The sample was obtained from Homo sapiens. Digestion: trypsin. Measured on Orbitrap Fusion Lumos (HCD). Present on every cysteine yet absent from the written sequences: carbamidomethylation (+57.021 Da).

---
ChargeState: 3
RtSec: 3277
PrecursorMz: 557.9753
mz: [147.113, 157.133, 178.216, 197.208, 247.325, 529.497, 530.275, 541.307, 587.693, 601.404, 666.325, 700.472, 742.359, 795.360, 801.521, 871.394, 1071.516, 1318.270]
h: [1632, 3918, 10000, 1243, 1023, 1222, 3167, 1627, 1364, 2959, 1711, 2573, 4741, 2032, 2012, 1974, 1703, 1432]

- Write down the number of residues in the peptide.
  13 residues long.

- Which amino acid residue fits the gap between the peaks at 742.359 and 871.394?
  The observed gap, 129.035, agrees with the residue mass of glutamate (E), 129.043.

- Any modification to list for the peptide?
  Reportable modification: yes; a diglycine remnant of ubiquitin on K10.

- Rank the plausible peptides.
  IRMEPDETVK(+114.04)VLK
ID confidence: 0.98

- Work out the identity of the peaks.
  * 147.113 = y1
* 530.275 = b4
* 601.404 = y4
* 700.472 = y5
* 742.359 = b6
* 801.521 = y6
* 871.394 = b7
* 1071.516 = b9

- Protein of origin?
  UV excision repair protein RAD23 homolog A (RAD23A, P54725), residues 17 to 29.

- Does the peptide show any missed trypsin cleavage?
  It contains 1, located after R2.

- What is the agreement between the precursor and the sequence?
  Calculated m/z: 557.9748; error: +0.9 ppm.

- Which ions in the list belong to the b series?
  b4, b6, b7 and b9.